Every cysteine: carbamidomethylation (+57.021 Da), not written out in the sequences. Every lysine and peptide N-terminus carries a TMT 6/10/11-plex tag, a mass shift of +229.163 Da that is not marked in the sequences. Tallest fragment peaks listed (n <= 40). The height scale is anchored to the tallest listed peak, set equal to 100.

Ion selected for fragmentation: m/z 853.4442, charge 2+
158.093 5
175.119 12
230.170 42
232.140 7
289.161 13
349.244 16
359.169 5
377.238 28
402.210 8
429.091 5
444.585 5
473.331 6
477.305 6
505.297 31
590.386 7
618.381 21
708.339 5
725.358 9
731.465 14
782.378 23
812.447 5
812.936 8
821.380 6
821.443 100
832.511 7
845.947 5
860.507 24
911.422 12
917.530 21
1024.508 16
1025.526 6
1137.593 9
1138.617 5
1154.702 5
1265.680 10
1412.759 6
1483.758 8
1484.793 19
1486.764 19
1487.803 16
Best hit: FQLLEGPPESM(+15.99)GR [0.99]
PTMs: oxidation on M11
Theoretical neutral mass: 1704.8708 Da
Error: +1.8 ppm
Explained intensity: 73%
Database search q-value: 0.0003
Source protein: Rab GDP dissociation inhibitor alpha (Gdi1, P50398)
Location: 56-68
Labelled peaks:
158.093 5 y1-NH3
175.119 12 y1
230.170 42 tag ion
232.140 7 y2
289.161 13 ?
349.244 16 a1
359.169 5 ?
377.238 28 b1
402.210 8 y4-CH4SO
429.091 5 ?
444.585 5 ?
473.331 6 ?
477.305 6 a2
505.297 31 b2
590.386 7 a3
618.381 21 b3
708.339 5 ?
725.358 9 y7-CH4SO
731.465 14 b4
782.378 23 y8-CH4SO
812.447 5 ?
812.936 8 ?
821.380 6 ?
821.443 100 parent-CH4SO²⁺
832.511 7 a5
845.947 5 ?
860.507 24 b5
911.422 12 y9-CH4SO
917.530 21 b6
1024.508 16 y10-CH4SO
1025.526 6 ?
1137.593 9 y11-CH4SO
1138.617 5 ?
1154.702 5 ?
1265.680 10 ?
1412.759 6 ?
1483.758 8 ?
1484.793 19 ?
1486.764 19 ?
1487.803 16 ?

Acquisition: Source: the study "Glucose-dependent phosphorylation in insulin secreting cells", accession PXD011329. This one is from Rattus norvegicus. Digestion protease: trypsin. Acquisition was done on LTQ Orbitrap Elite.